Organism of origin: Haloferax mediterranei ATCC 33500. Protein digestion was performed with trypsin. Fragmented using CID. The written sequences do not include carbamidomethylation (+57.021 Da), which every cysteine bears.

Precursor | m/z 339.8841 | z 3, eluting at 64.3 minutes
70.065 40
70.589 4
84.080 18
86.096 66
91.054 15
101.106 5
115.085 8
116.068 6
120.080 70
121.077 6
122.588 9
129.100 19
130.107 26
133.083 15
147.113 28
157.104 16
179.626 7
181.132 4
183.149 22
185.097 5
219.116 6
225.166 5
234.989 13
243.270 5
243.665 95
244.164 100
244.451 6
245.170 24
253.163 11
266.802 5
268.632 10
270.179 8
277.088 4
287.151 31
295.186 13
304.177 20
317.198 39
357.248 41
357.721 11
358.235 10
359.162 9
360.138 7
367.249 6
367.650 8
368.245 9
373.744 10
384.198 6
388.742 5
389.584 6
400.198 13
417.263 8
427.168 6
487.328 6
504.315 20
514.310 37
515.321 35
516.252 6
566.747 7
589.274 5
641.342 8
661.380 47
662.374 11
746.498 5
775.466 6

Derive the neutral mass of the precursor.
Applying (m/z − 1.00728) × 3 yields 1016.630 Da.

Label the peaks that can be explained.
147.113,y(1) +K
244.164,y(2) +P
122.588,y(2)++
357.248,y(3) +L
504.315,y(4) +F
304.177,b(2) +FR
514.310,b(4) +PL
661.380,b(5) +F
129.100,y(1)-H2O
287.151,b(2)-NH3
384.198,b(3)-NH3
70.065,immonium P
84.080,immonium K-NH3
86.096,immonium L/I
101.106,immonium K
120.080,immonium F

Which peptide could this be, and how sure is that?
FRPLFLPK
Match probability: 90%

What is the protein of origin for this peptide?
DUF4040 domain-containing protein (nuoL, I3R3H6), residues 274 to 281.